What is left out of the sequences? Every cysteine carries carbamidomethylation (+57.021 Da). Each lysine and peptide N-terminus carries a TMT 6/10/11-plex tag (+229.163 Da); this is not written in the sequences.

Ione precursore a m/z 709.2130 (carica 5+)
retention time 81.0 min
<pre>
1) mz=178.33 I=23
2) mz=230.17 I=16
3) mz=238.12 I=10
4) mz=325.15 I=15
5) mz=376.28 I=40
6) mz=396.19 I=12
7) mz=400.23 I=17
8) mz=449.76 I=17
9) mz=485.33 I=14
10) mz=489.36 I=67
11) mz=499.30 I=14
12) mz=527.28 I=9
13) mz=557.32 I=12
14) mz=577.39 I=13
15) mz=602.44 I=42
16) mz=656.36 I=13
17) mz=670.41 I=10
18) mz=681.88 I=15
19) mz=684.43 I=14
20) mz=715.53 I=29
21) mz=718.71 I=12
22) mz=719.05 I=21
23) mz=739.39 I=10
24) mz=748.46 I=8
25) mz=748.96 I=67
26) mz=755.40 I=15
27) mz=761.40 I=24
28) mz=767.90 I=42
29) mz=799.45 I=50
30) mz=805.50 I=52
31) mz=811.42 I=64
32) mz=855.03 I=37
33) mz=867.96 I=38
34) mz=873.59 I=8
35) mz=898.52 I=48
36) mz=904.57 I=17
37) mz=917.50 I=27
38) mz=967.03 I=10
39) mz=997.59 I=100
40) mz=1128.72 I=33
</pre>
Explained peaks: 230.17 intact tag, 485.33 b3, 577.39 b7++, 681.88 y10++, 684.43 b9++, 739.39 y11++, 748.96 b10++, 767.90 y12++, 805.50 b11++, 811.42 y13++, 855.03 b12++, 867.96 y14++, 904.57 b13++, 917.50 y15++, 967.03 y16++
Best hit: IAAPLTKVDEIVVLSGDNSKVTSEVNR
Match probability: 90%
PTMs: only the fixed ones; Chemical formula: C147[13C]12H272N37[15N]3O49; Backbone bonds with an ion: 11 of 26; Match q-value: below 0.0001; Protein: Flotillin-2 (FLOT2, Q14254); Location: 371-397; Species: Homo sapiens; Stretches of unproven order: I1-A3, P4-K7, V8-D9, N18-R27
Probably mixed in: QAQIEVVPSASALIIK/3 at m/z 709.10, with 376.28 y1, 489.36 y2, 557.32 b3, 602.44 y3, 670.41 b4, 715.53 y4, 799.45 b5, 873.59 y6, 898.52 b6, 997.59 b7, 1128.72 y9

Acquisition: Sample from Homo sapiens. Conditions of this sample: material: cultured cells. The digest was prepared with trypsin. Acquisition details: instrument Orbitrap Fusion Lumos, fragmentation HCD.